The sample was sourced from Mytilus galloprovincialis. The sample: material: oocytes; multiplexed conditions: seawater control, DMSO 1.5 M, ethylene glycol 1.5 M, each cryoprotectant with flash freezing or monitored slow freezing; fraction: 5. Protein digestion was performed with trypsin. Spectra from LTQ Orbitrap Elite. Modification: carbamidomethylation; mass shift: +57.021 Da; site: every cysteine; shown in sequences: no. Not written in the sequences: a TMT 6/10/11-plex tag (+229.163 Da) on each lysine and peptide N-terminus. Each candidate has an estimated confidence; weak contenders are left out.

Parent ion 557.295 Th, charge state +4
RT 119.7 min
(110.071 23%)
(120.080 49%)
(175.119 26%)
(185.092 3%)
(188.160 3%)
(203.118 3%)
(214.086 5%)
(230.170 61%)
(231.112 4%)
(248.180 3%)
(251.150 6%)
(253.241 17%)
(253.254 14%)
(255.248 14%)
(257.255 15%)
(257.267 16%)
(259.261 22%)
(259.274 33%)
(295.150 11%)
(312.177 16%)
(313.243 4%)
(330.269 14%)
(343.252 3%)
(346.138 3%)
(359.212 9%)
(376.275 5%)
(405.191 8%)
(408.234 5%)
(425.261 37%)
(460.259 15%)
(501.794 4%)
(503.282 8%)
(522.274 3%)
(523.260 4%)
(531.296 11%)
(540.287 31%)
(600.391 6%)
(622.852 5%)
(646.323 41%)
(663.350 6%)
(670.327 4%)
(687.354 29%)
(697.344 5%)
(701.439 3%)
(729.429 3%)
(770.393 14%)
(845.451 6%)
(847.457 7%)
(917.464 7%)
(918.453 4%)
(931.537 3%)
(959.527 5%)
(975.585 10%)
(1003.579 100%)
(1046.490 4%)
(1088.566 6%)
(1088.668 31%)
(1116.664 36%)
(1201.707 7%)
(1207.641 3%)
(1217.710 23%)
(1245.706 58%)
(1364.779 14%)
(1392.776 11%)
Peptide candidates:
1. ETADKIEFM[Oxidation]FDLHR 99%
Formula: C94[13C]8H158N22[15N]2O29S | Matched intensity: 72% | Bonds covered: 13 of 13 | Taxon: Mytilus galloprovincialis | Residues whose order the peaks leave open: none
Assigned peaks: 110.07 imm H, 120.08 imm F, 175.12 y1, 230.17 intact tag, 251.15 int LH, 295.15 y2-NH3, 312.18 y2, 359.21 b1, 408.23 y3-NH3, 425.26 y3, 460.26 b2, 522.27 y4-H2O, 523.26 y4-NH3, 531.30 b3, 540.29 y4, 600.39 int KIE, 646.32 b4, 670.33 y5-NH3, 687.35 y5, 770.39 y6-CH4SO, 917.46 y7-CH4SO, 975.59 a5, 1003.58 b5, 1088.67 a6, 1116.66 b6, 1217.71 a7, 1245.71 b7, 1364.78 a8, 1392.78 b8